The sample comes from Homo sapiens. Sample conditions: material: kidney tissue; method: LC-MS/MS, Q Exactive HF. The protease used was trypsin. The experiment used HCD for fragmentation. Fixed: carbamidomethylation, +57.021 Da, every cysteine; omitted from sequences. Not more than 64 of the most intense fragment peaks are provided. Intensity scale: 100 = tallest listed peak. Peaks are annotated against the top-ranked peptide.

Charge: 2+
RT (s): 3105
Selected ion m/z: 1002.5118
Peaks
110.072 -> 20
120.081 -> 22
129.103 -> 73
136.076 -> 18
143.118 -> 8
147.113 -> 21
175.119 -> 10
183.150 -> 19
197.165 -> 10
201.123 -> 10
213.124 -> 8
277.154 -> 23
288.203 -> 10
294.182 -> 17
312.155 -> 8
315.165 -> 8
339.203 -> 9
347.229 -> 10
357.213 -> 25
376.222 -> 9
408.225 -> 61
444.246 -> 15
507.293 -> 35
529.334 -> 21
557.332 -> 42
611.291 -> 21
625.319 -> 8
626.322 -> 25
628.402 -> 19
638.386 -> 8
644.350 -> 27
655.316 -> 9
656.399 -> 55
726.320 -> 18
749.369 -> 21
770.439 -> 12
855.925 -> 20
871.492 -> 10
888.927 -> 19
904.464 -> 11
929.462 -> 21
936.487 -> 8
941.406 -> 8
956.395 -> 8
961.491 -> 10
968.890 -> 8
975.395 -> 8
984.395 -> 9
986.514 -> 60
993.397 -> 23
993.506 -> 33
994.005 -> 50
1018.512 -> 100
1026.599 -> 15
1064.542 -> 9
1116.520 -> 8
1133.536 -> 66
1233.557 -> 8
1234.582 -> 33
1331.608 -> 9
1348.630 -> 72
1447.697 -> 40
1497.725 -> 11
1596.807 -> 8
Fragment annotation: 147.113: y1 +K | 294.182: y2 +F | 408.225: y3 +N | 507.293: y4 +V | 644.350: y5 +H | 904.464: y7 +PY | 961.491: y8 +G | 1018.512: y9 +G | 1133.536: y10 +N(+0.98) | 1234.582: y11 +T | 1348.630: y12 +N | 1447.697: y13 +V | 888.927: y16²⁺ +ESL | 357.213: b3 +KVE | 444.246: b4 +S | 557.332: b5 +L | 656.399: b6 +V | 770.439: b7 +N | 871.492: b8 +T | 986.514: b9 +N(+0.98) | 1497.725: b14 | 749.369: b14²⁺ | 1596.807: b15 +V | 855.925: b16²⁺ +N | 929.462: b17²⁺ +F | 129.103: y1-H2O | 277.154: y2-NH3 | 1116.520: y10-NH3 | 1331.608: y12-NH3 | 339.203: b3-H2O | 638.386: b6-H2O | 529.334: a5 | 628.402: a6 | 993.506: parent-H2O²⁺ | 994.005: parent-NH3²⁺ | 201.123: internal-SL | 315.165: internal-VNT | 611.291: internal-PYHVN | 110.072: imm(H) | 120.081: imm(F) | 136.076: imm(Y)
Candidate peptides:
  KVESLVNTN(+0.98)GGPYHVNFK: 99%
PTMs: deamidation on N9
Calculated monoisotopic mass: 2003.0112 Da
Mass error: -1.1 ppm
Share of listed intensity explained: 82%
Protein match: GTPase IMAP family member 8 (GIMAP8, Q8ND71)
Position in protein: 188-205
Species: Homo sapiens
Precursor neutral mass: 2003.009 Da
Order taken from the database: K1-V2, P12-Y13